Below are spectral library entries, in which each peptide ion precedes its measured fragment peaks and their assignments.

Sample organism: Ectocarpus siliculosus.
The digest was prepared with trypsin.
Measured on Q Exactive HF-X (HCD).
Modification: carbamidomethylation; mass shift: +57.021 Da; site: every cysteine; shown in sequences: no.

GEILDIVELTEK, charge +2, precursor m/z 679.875
m_z=102.06, h=29, ann=E immonium;
m_z=104.05, h=8;
m_z=110.07, h=13;
m_z=112.05, h=9;
m_z=120.08, h=75;
m_z=123.12, h=30;
m_z=129.10, h=55, ann=y(1)-H2O;
m_z=130.09, h=12, ann=y(1)-NH3;
m_z=133.04, h=10;
m_z=136.06, h=14;
m_z=136.08, h=46;
m_z=141.07, h=13;
m_z=143.09, h=11;
m_z=143.12, h=9;
m_z=147.11, h=29, ann=y(1);
m_z=152.06, h=23;
m_z=155.08, h=8;
m_z=159.08, h=35, ann=a(2);
m_z=159.09, h=9;
m_z=175.12, h=15;
m_z=183.15, h=9;
m_z=187.07, h=100, ann=b(2);
m_z=199.18, h=49, ann=int. IL-CO;
m_z=201.12, h=20, ann=int. LD-CO;
m_z=202.11, h=39;
m_z=203.12, h=9;
m_z=210.02, h=12;
m_z=215.14, h=11, ann=int. LT;
m_z=219.15, h=9;
m_z=227.18, h=17, ann=int. IL;
m_z=229.12, h=36, ann=int. LD;
m_z=233.16, h=8;
m_z=243.13, h=11, ann=int. EI;
m_z=272.16, h=23, ann=a(3);
m_z=276.16, h=8, ann=y(2);
m_z=284.19, h=14;
m_z=285.18, h=10;
m_z=300.16, h=100, ann=b(3);
m_z=302.26, h=18;
m_z=326.17, h=10;
m_z=342.20, h=36, ann=int. ILD;
m_z=369.19, h=10;
m_z=377.20, h=31, ann=y(3);
m_z=386.01, h=9;
m_z=415.18, h=9;
m_z=457.23, h=17, ann=int. DIVE;
m_z=467.22, h=9;
m_z=485.28, h=8;
m_z=490.28, h=21, ann=y(4);
m_z=516.25, h=9;
m_z=528.26, h=11, ann=b(5);
m_z=555.23, h=14;
m_z=570.31, h=13;
m_z=585.28, h=11;
m_z=612.26, h=9;
m_z=619.33, h=28, ann=y(5);
m_z=676.28, h=12;
m_z=718.40, h=52, ann=y(6);
m_z=766.44, h=9;
m_z=789.39, h=9;
m_z=831.48, h=34, ann=y(7);
m_z=916.55, h=8;
m_z=946.51, h=98, ann=y(8);
m_z=1059.59, h=62, ann=y(9)
Probability correct: 0.99

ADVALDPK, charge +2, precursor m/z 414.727
m_z=70.07, h=36, ann=P immonium;
m_z=72.08, h=89, ann=V immonium;
m_z=73.05, h=13;
m_z=74.06, h=8;
m_z=84.05, h=9;
m_z=84.08, h=60, ann=K-NH3 immonium;
m_z=86.10, h=78, ann=L/I immonium;
m_z=91.06, h=24;
m_z=102.06, h=17;
m_z=102.09, h=8;
m_z=110.07, h=24;
m_z=112.09, h=7;
m_z=115.09, h=11;
m_z=120.08, h=29;
m_z=129.07, h=8;
m_z=129.10, h=58, ann=y(1)-H2O;
m_z=130.09, h=17, ann=y(1)-NH3;
m_z=131.08, h=12;
m_z=136.08, h=31;
m_z=141.07, h=18;
m_z=143.12, h=17;
m_z=147.11, h=26, ann=y(1);
m_z=159.08, h=21, ann=a(2);
m_z=162.06, h=9;
m_z=171.11, h=15;
m_z=175.12, h=32;
m_z=178.05, h=22;
m_z=187.07, h=21, ann=b(2);
m_z=187.14, h=7;
m_z=199.11, h=7;
m_z=201.12, h=9;
m_z=207.11, h=44;
m_z=210.03, h=10;
m_z=216.34, h=10;
m_z=226.16, h=10, ann=y(2)-H2O;
m_z=229.00, h=17;
m_z=232.05, h=9;
m_z=235.11, h=11;
m_z=244.17, h=100, ann=y(2);
m_z=246.18, h=9;
m_z=272.17, h=7;
m_z=279.09, h=10;
m_z=285.14, h=8;
m_z=286.14, h=12, ann=b(3);
m_z=311.14, h=7;
m_z=314.21, h=7;
m_z=339.15, h=7;
m_z=344.98, h=72;
m_z=357.22, h=7;
m_z=360.16, h=19;
m_z=368.67, h=27;
m_z=375.17, h=7;
m_z=396.17, h=7;
m_z=396.67, h=22;
m_z=405.18, h=10;
m_z=405.67, h=31;
m_z=442.27, h=7;
m_z=472.28, h=9, ann=y(4);
m_z=480.22, h=11;
m_z=481.27, h=10;
m_z=529.31, h=12;
m_z=543.31, h=20, ann=y(5);
m_z=593.31, h=9;
m_z=642.38, h=7, ann=y(6)
Probability correct: 0.98

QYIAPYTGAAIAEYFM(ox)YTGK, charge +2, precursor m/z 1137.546
m_z=175.12, h=11;
m_z=204.14, h=11, ann=y(2);
m_z=210.03, h=12;
m_z=233.13, h=19, ann=int. PY-CO;
m_z=246.12, h=11;
m_z=247.11, h=26;
m_z=261.12, h=13, ann=int. PY;
m_z=264.13, h=65, ann=a(2);
m_z=272.17, h=12;
m_z=274.12, h=20, ann=b(2)-H2O;
m_z=292.13, h=100, ann=b(2);
m_z=302.27, h=34;
m_z=305.18, h=17, ann=y(3);
m_z=344.16, h=10, ann=int. PYT-H2O;
m_z=360.19, h=11;
m_z=362.17, h=14, ann=int. PYT;
m_z=387.21, h=29, ann=b(3)-H2O;
m_z=388.19, h=50, ann=b(3)-NH3;
m_z=405.21, h=90, ann=b(3);
m_z=444.28, h=13;
m_z=458.24, h=39, ann=b(4)-H2O;
m_z=459.23, h=15, ann=b(4)-NH3;
m_z=468.24, h=15, ann=y(4);
m_z=476.25, h=22, ann=b(4);
m_z=490.23, h=14, ann=int. PYTGA;
m_z=561.27, h=29, ann=int. PYTGAA;
m_z=615.28, h=16, ann=y(5);
m_z=674.35, h=17;
m_z=693.62, h=10;
m_z=745.38, h=13;
m_z=762.35, h=21, ann=y(6);
m_z=861.42, h=10;
m_z=894.49, h=10;
m_z=900.43, h=17;
m_z=925.41, h=17, ann=y(7);
m_z=1054.46, h=13, ann=y(8);
m_z=1061.49, h=13, ann=y(9)-CH4SO;
m_z=1062.49, h=17, ann=y(9)-CH4SO M+1;
m_z=1094.59, h=9;
m_z=1125.49, h=27, ann=y(9);
m_z=1128.53, h=10, ann=prec-H2O^2;
m_z=1129.54, h=14;
m_z=1174.57, h=9, ann=y(10)-CH4SO;
m_z=1238.56, h=18, ann=y(10);
m_z=1239.58, h=12;
m_z=1245.61, h=10, ann=y(11)-CH4SO;
m_z=1309.61, h=28, ann=y(11);
m_z=1310.10, h=10;
m_z=1373.67, h=22, ann=y(13)-CH4SO;
m_z=1380.64, h=11, ann=y(12);
m_z=1409.66, h=13;
m_z=1437.67, h=31, ann=y(13);
m_z=1474.71, h=10, ann=y(14)-CH4SO;
m_z=1538.70, h=22, ann=y(14);
m_z=1539.72, h=15;
m_z=1701.77, h=10, ann=y(15);
m_z=1734.84, h=47, ann=y(16)-CH4SO;
m_z=1736.80, h=18;
m_z=1798.84, h=75, ann=y(16);
m_z=1800.81, h=35;
m_z=1805.85, h=11;
m_z=1806.86, h=14, ann=b(16);
m_z=1869.86, h=24, ann=y(17);
m_z=1871.88, h=11
Probability correct: 0.99